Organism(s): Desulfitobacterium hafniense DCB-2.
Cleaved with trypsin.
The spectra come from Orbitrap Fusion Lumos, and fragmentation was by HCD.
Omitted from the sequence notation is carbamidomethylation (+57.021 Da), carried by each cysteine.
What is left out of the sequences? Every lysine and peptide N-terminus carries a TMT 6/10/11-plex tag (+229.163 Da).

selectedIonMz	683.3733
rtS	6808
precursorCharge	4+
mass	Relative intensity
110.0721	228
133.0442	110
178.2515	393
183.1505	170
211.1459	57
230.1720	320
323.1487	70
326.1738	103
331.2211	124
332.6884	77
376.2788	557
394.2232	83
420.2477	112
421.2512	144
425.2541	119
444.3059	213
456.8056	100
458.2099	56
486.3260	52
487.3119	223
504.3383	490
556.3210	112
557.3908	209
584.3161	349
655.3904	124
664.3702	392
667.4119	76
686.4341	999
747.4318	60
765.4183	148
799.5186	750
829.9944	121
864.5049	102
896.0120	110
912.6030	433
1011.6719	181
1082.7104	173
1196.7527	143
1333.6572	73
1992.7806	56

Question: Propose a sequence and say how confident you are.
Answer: TILELLVANHPLDCM(ox)TCQK
Match probability: 99%

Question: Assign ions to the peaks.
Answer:
imm(H): 110.0721
imm(C(cam)): 133.0442
PL-CO internal: 183.1505
PL internal: 211.1459
cleaved tag: 230.1720
ANH internal: 323.1487
PLD internal: 326.1738
b_1: 331.2211
y_3++: 332.6884
y_1: 376.2788
b_2: 444.3059
y_2-H2O: 486.3260
y_2-NH3: 487.3119
y_2: 504.3383
b_3: 557.3908
y_3: 664.3702
b_10++: 667.4119
b_4: 686.4341
y_4: 765.4183
b_5: 799.5186
b_13++: 829.9944
b_6: 912.6030
b_7: 1011.6719
b_8: 1082.7104
b_9: 1196.7527
y_9-CH4SO: 1333.6572

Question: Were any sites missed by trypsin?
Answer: No missed cleavages.

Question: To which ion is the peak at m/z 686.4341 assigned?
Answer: The peak at m/z 686.4341 is b_4: the first 4 residues (TILE), charge 1+.

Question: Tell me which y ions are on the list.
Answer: y1, y2, y3 and y4.

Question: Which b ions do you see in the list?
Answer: b1, b2, b3, b4, b5, b6, b7, b8, b9, b10 and b13.